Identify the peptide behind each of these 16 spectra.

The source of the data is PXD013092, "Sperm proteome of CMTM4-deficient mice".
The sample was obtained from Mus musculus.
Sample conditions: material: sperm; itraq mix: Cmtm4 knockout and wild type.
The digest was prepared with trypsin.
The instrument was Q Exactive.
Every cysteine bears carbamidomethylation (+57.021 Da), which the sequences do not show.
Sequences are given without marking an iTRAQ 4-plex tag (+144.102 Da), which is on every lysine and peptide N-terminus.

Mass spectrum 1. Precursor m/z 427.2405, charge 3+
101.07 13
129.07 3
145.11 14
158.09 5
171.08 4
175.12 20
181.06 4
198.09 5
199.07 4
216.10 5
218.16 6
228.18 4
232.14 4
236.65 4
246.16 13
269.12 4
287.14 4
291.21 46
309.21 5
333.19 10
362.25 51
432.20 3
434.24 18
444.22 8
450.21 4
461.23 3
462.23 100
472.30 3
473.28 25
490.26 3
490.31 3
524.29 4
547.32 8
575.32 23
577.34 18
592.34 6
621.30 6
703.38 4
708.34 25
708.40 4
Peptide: TSEIQSQAK
P(correct): 99%
Mods: only the fixed ones | Intensity explained: 77% | Cleavages seen: 8 of 8
Peak labels: imm(Q) (101.07), whole tag (145.11), internal QS-H2O (198.09), internal QS (216.10), a1 (218.16), b1 (246.16), internal SQA-H2O (269.12), internal SQA (287.14), y1 (291.21), b2 (333.19), y2 (362.25), a3 (434.24), b3-H2O (444.22), b3 (462.23), y3-H2O (472.30), y3-NH3 (473.28), y3 (490.31), a4 (547.32), b4 (575.32), y4 (577.34), b5 (703.38)

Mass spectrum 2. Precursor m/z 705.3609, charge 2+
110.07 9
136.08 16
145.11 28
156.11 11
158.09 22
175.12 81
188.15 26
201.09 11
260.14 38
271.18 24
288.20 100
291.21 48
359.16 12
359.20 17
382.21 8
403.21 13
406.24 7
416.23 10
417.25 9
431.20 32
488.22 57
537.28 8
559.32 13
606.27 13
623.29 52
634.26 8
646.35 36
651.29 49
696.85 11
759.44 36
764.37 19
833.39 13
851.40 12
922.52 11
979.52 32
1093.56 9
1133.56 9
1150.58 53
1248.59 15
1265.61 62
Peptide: DGNGYISAAELR
P(correct): 99%
Mods: only the fixed ones | Intensity explained: 76% | Cleavages seen: 10 of 11
Peak labels: imm(Y) (136.08), whole tag (145.11), y1-NH3 (158.09), y1 (175.12), internal AE (201.09), b1 (260.14), y2-NH3 (271.18), y2 (288.20), internal SAAE (359.16), a3 (403.21), y3 (417.25), b3 (431.20), b4 (488.22), y5 (559.32), a5 (623.29), b5-NH3 (634.26), y6 (646.35), b5 (651.29), prec-NH3^2+ (696.85), y7 (759.44), b6 (764.37), b7-H2O (833.39), b7 (851.40), y9 (979.52), y10 (1093.56), y11-NH3 (1133.56), y11 (1150.58)

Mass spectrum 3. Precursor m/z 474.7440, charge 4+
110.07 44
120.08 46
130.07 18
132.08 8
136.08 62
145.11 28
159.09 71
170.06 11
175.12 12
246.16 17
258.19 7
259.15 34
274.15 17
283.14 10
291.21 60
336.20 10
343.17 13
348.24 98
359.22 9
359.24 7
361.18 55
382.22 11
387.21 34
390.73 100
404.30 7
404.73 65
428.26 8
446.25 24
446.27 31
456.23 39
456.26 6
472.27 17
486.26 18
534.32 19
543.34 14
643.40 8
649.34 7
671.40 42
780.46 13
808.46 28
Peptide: RIEQHYFEDWGK
P(correct): 99%
Mods: only the fixed ones | Intensity explained: 59% | Cleavages seen: 8 of 11
Peak labels: imm(H) (110.07), imm(F) (120.08), imm(Y) (136.08), whole tag (145.11), imm(W) (159.09), y3-NH3^2+ (259.15), y1 (291.21), b4^2+ (336.20), y2 (348.24), b5^2+ (404.73), b6^2+ (486.26), y3 (534.32), b3 (543.34), a4 (643.40), y4 (649.34), b4 (671.40), a5 (780.46), b5 (808.46)

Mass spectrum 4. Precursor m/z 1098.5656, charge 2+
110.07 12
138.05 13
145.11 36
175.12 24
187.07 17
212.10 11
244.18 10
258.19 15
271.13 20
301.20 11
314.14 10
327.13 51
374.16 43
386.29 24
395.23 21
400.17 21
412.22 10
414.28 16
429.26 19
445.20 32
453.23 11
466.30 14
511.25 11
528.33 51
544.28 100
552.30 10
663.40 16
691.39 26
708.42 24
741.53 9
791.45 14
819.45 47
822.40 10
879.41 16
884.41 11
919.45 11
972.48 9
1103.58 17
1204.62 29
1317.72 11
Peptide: LGNDFMGITLASSQAVSNAR
P(correct): 90%
Mods: only the fixed ones | Intensity explained: 35% | Cleavages seen: 9 of 19
Peak labels: whole tag (145.11), y1 (175.12), b1 (258.19), b3 (429.26), b4 (544.28), y11^2+ (552.30), b6 (822.40), b7 (879.41), y9 (919.45), y10-H2O (972.48), y11 (1103.58), y12 (1204.62), y13 (1317.72)

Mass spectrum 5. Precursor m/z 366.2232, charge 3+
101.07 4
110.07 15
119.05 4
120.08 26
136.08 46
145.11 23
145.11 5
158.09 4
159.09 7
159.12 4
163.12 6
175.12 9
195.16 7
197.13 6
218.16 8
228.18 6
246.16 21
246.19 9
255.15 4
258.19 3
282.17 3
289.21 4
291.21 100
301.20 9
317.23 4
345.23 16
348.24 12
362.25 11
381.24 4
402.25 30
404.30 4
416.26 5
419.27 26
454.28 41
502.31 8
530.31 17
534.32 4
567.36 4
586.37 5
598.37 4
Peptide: TVGQLYK
P(correct): 90%
Also possible: ISANLYK - 5%
Another sequence also explains some of the peaks.
Mods: only the fixed ones | Intensity explained: 61% | Cleavages seen: 6 of 6
Peak labels (top candidate): imm(Q) (101.07), imm(Y) (136.08), whole tag (145.11), a1 (218.16), b1 (246.16), y1 (291.21), a2 (317.23), b2 (345.23), b3 (402.25), y2 (454.28), a4 (502.31), b4 (530.31), y3 (567.36)

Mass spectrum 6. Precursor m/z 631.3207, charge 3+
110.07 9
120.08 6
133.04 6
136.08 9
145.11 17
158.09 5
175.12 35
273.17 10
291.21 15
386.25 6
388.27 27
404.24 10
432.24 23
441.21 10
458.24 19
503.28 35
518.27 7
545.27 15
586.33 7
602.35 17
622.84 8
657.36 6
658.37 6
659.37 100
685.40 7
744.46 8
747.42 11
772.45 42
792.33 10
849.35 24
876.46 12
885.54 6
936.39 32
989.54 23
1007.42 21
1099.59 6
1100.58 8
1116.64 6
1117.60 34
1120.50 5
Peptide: MGVAVGILASGCSSPADR
P(correct): 99%
Mods: only the fixed ones | Intensity explained: 66% | Cleavages seen: 12 of 17
Peak labels: imm(C(cam)) (133.04), whole tag (145.11), y1-NH3 (158.09), y1 (175.12), a3 (404.24), b3 (432.24), y4-NH3 (441.21), y4 (458.24), b4 (503.28), y5 (545.27), b5 (602.35), b6 (659.37), a7 (744.46), b7 (772.45), y7 (792.33), y8 (849.35), b8 (885.54), y9 (936.39), y10 (1007.42), y11 (1120.50)

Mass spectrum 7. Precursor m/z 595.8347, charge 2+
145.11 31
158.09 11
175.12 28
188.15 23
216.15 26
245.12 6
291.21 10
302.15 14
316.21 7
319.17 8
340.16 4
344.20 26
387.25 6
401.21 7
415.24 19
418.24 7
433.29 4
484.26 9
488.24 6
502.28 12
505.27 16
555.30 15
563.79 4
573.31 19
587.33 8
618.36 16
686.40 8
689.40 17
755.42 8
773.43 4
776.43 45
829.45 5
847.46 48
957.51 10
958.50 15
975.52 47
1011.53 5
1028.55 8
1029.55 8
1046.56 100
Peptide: AQASAISVGSR
P(correct): 99%
Mods: only the fixed ones | Intensity explained: 79% | Cleavages seen: 9 of 10
Peak labels: whole tag (145.11), y1-NH3 (158.09), y1 (175.12), a1 (188.15), b1 (216.15), y2-NH3 (245.12), y3-NH3 (302.15), a2 (316.21), y3 (319.17), b2 (344.20), a3 (387.25), y4-NH3 (401.21), b3 (415.24), y4 (418.24), b4-H2O (484.26), y5-NH3 (488.24), b4 (502.28), y5 (505.27), b5-H2O (555.30), b5 (573.31), prec-NH3^2+ (587.33), y6 (618.36), b6 (686.40), y7 (689.40), b7-H2O (755.42), b7 (773.43), y8 (776.43), y9-H2O (829.45), y9 (847.46), y10-H2O (957.51), y10-NH3 (958.50), y10 (975.52)

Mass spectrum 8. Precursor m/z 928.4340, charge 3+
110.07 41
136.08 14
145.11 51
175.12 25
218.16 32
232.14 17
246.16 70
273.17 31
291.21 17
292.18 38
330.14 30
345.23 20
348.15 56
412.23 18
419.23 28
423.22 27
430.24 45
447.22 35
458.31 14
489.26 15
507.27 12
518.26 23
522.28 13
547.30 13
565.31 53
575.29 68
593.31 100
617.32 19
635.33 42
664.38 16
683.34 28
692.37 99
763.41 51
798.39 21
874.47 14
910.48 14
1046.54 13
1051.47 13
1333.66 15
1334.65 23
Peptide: SLLTEADAGHTEFTDEVYQNENR
P(correct): 90%
Mods: only the fixed ones | Intensity explained: 16% | Cleavages seen: 6 of 22
Peak labels: imm(H) (110.07), imm(Y) (136.08), whole tag (145.11), y1 (175.12), b1 (232.14), b2 (345.23), b3 (458.31), b7 (874.47), y8 (1051.47)

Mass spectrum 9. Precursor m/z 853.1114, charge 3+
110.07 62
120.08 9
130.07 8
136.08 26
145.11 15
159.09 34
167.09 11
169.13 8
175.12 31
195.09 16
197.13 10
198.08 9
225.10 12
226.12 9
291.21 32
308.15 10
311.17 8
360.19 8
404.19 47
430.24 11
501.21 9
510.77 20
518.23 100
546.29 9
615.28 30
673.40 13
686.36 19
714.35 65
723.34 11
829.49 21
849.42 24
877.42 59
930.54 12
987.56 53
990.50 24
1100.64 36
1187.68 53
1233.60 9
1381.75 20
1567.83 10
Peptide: SGDNPVYIWGHSLGTGVATNLVR
P(correct): 99%
Mods: only the fixed ones | Intensity explained: 87% | Cleavages seen: 15 of 22
Peak labels: imm(H) (110.07), imm(Y) (136.08), whole tag (145.11), imm(W) (159.09), internal GH-CO (167.09), internal PV-CO (169.13), y1 (175.12), internal GH (195.09), internal PV (197.13), internal HS (225.10), internal NPV (311.17), internal PVY (360.19), b3 (404.19), b4-NH3 (501.21), b4 (518.23), b5 (615.28), y6 (673.40), a6 (686.36), b6 (714.35), y8 (829.49), a7 (849.42), b7 (877.42), y9 (930.54), y10 (987.56), b8 (990.50), y11 (1100.64), y12 (1187.68), b10 (1233.60), y14 (1381.75), y15 (1567.83)

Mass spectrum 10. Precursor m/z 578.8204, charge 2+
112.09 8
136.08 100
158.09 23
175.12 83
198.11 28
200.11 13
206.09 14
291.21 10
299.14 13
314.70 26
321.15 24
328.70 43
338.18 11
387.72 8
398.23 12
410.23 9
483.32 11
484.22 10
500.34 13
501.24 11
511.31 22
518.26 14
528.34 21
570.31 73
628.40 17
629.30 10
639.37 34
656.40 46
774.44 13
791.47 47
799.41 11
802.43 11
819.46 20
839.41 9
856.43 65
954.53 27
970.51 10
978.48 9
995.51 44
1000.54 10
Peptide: RGGLQYYR
P(correct): 99%
Mods: only the fixed ones | Intensity explained: 74% | Cleavages seen: 6 of 7
Peak labels: imm(R-NH3) (112.09), imm(Y) (136.08), y1-NH3 (158.09), y1 (175.12), y2-NH3 (321.15), b5^2+ (328.70), y2 (338.18), b3-NH3 (398.23), b6^2+ (410.23), y3-NH3 (484.22), a4 (500.34), y3 (501.24), b4-NH3 (511.31), b4 (528.34), prec-NH3^2+ (570.31), a5 (628.40), y4 (629.30), b5-NH3 (639.37), b5 (656.40), a6 (791.47), y6 (799.41), b6-NH3 (802.43), b6 (819.46), y7-NH3 (839.41), y7 (856.43)

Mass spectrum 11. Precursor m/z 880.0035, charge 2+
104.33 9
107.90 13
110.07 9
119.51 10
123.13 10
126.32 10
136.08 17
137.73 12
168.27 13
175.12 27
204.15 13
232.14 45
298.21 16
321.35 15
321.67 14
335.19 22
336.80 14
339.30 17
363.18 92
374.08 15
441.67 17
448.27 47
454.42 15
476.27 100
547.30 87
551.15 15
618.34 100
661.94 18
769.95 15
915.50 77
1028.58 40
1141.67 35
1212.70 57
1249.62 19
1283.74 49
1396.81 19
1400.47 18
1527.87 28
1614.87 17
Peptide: SMLAALIAAQATALNR
P(correct): 99%
Mods: only the fixed ones | Intensity explained: 73% | Cleavages seen: 8 of 15
Peak labels: y1 (175.12), a1 (204.15), b1 (232.14), internal ALI (298.21), a2 (335.19), b2 (363.18), a3 (448.27), b3 (476.27), b4 (547.30), b5 (618.34), y9 (915.50), y10 (1028.58), y11 (1141.67), y12 (1212.70), y13 (1283.74), y14 (1396.81), y15 (1527.87)

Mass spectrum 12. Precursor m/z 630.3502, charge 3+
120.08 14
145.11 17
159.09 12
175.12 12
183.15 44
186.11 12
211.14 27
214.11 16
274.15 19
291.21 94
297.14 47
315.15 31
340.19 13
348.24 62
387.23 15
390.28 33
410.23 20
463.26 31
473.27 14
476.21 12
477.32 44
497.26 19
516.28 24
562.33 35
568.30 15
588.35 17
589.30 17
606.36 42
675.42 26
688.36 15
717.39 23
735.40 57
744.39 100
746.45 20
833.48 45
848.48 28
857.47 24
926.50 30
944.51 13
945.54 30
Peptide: ELEDLLSPLEESVK
P(correct): 99%
Mods: only the fixed ones | Intensity explained: 60% | Cleavages seen: 12 of 13
Peak labels: whole tag (145.11), internal PL-CO (183.15), internal PL (211.14), b1 (274.15), y1 (291.21), internal PLE (340.19), b2 (387.23), y2 (390.28), y7^2+ (473.27), y3 (477.32), b3 (516.28), y4-H2O (588.35), y4 (606.36), y5-H2O (717.39), y5 (735.40), b5 (744.39), y6 (848.48), b6 (857.47), b7-H2O (926.50), b7 (944.51), y7 (945.54)

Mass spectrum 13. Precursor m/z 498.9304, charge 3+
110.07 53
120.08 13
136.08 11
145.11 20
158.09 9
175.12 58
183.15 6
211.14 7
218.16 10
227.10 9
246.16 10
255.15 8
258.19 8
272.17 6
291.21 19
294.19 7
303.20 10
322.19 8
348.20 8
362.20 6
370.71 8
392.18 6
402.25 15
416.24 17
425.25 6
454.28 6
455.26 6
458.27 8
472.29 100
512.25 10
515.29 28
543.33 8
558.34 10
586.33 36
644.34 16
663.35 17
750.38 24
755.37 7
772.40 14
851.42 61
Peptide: IAEGAHQGDPLSR
P(correct): 99%
Mods: only the fixed ones | Intensity explained: 59% | Cleavages seen: 8 of 12
Peak labels: imm(H) (110.07), whole tag (145.11), y1-NH3 (158.09), y1 (175.12), internal PL-CO (183.15), internal PL (211.14), b1 (258.19), b6^2+ (362.20), y4-H2O (454.28), y4-NH3 (455.26), b3 (458.27), y4 (472.29), b9^2+ (512.25), b4 (515.29), a5 (558.34), b5 (586.33), y6 (644.34), y7-NH3 (755.37), y7 (772.40)

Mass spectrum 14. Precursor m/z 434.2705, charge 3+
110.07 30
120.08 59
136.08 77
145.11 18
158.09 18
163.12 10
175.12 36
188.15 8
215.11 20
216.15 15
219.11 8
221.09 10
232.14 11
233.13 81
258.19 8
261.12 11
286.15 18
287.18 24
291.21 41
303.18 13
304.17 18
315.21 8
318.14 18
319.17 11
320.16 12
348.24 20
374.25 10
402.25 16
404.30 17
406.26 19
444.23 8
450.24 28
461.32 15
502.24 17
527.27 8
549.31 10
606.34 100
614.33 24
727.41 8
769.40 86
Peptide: SGLPDLILGK
P(correct): 90%
Mods: only the fixed ones | Intensity explained: 17% | Cleavages seen: 7 of 9
Peak labels: whole tag (145.11), b1 (232.14), y1 (291.21), y2 (348.24), a3 (374.25), b3 (402.25), y3 (461.32), b5 (614.33), b6 (727.41)

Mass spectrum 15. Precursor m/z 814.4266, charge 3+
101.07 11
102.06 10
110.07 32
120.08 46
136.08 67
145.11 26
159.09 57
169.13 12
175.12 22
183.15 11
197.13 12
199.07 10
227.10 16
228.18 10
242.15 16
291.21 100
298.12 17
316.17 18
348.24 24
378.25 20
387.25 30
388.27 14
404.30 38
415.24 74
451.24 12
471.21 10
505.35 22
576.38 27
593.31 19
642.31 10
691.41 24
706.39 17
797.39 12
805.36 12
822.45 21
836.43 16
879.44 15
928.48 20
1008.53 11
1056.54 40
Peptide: GNVPSSELQIYTWMDATLK
P(correct): 99%
Mods: only the fixed ones | Intensity explained: 67% | Cleavages seen: 11 of 18
Peak labels: imm(Q) (101.07), imm(E) (102.06), imm(Y) (136.08), whole tag (145.11), imm(W) (159.09), internal VP-CO (169.13), internal VP (197.13), internal LQ (242.15), y1 (291.21), b2 (316.17), a3 (387.25), y2 (404.30), b3 (415.24), y3 (505.35), y4 (576.38), internal PSSELQ (642.31), y5 (691.41), b7-H2O (797.39), y6 (822.45), b8 (928.48), y7 (1008.53), b9 (1056.54)

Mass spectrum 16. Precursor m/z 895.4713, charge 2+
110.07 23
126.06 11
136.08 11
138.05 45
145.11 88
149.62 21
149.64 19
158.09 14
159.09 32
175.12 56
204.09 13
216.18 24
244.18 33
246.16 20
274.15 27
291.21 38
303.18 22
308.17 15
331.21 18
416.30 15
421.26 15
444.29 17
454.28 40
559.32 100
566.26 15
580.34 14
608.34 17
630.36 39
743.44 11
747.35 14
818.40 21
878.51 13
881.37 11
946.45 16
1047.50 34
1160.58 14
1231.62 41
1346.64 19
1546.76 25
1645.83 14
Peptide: VSLDALTQAQAMNQR
P(correct): 99%
Mods: only the fixed ones | Intensity explained: 60% | Cleavages seen: 11 of 14
Peak labels: whole tag (145.11), y1-NH3 (158.09), y1 (175.12), a1 (216.18), b1 (244.18), y2 (303.18), b2 (331.21), a3 (416.30), b3 (444.29), b4 (559.32), b5 (630.36), b6 (743.44), y6 (747.35), y7 (818.40), y8 (946.45), y9 (1047.50), y10 (1160.58), y11 (1231.62), y12 (1346.64), y14 (1546.76)